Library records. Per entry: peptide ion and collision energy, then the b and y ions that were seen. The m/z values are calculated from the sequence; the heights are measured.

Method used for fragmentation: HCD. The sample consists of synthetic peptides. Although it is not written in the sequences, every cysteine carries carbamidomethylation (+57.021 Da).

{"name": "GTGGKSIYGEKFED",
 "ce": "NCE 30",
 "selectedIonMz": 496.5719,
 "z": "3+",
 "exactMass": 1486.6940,
 "peaks": [[665.320,100,"y12^2+"],[724.315,92,"y6"],[601.330,68,"b7"],[159.076,52,"b2"],[887.378,43,"y7"],[134.045,34,"y1"],[488.246,33,"b6"],[538.251,30,"y4"],[667.293,15,"y5"],[1087.494,13,"y9"],[401.214,10,"b5"],[608.298,10,"y10^2+"],[636.809,9,"y11^2+"],[764.394,9,"b8"],[410.156,8,"y3"],[1000.462,7,"y8"],[821.415,5,"b9"],[216.098,4,"b3"],[362.661,3,"y6^2+"],[263.087,2,"y2"]]}

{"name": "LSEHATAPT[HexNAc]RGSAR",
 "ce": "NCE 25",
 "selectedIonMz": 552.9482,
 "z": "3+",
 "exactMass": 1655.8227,
 "peaks": [[595.810,100,"y10^2+"],[664.339,59,"y11^2+"],[560.291,57,"y9^2+"],[728.861,33,"y12^2+"],[467.225,18,"b4"],[772.377,17,"y13^2+"],[538.262,15,"b5"],[201.123,10,"b2"],[474.249,8,"y7^2+"],[509.767,8,"y8^2+"],[710.347,8,"b7"],[175.119,3,"y1"]]}

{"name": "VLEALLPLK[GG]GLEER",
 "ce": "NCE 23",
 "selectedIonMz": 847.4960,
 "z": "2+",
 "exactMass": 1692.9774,
 "peaks": [[1055.584,100,"y8"],[639.408,39,"b6"],[526.324,33,"b5"],[1168.668,24,"y9"],[413.239,10,"b4"],[603.310,10,"y5"],[741.420,10,"y12^2+"],[676.898,6,"y11^2+"],[1281.753,6,"y10"],[528.296,4,"y8^2+"],[845.448,4,"y6"],[1091.682,4,"b9"],[213.160,3,"b2"],[342.202,3,"b3"],[584.838,3,"y9^2+"],[1352.790,3,"y11"],[175.119,2,"y1"],[304.162,2,"y2"],[433.204,2,"y3"],[641.380,2,"y10^2+"],[546.288,1,"y4"],[736.460,1,"b7"],[797.962,1,"y13^2+"],[849.544,1,"b8"],[958.532,1,"y7"],[1261.788,1,"b11"],[1390.830,1,"b12"],[1481.832,1,"y12"]]}

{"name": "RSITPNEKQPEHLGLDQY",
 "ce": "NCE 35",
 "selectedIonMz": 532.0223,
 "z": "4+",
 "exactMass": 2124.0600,
 "peaks": [[182.081,100,"y1"],[458.272,72,"b4"],[605.983,53,"b16^3+"],[529.946,45,"b14^3+"],[709.363,45,"b12^2+"],[473.244,43,"b12^3+"],[527.786,34,"b9^2+"],[357.224,33,"b3"],[798.410,33,"b7"],[640.833,30,"b11^2+"],[669.368,26,"b6"],[926.505,17,"b8"],[567.641,10,"b15^3+"],[908.471,10,"b16^2+"],[510.939,8,"b13^3+"],[765.905,5,"b13^2+"],[463.756,4,"b8^2+"],[576.312,4,"b10^2+"],[648.669,4,"b17^3+"],[1054.564,4,"b9"],[244.140,3,"b2"],[850.958,3,"b15^2+"],[229.640,2,"b4^2+"],[310.140,2,"y2"],[399.709,2,"b7^2+"],[664.336,2,"y11^2+"],[278.166,1,"b5^2+"],[335.188,1,"b6^2+"],[555.325,1,"b5"]]}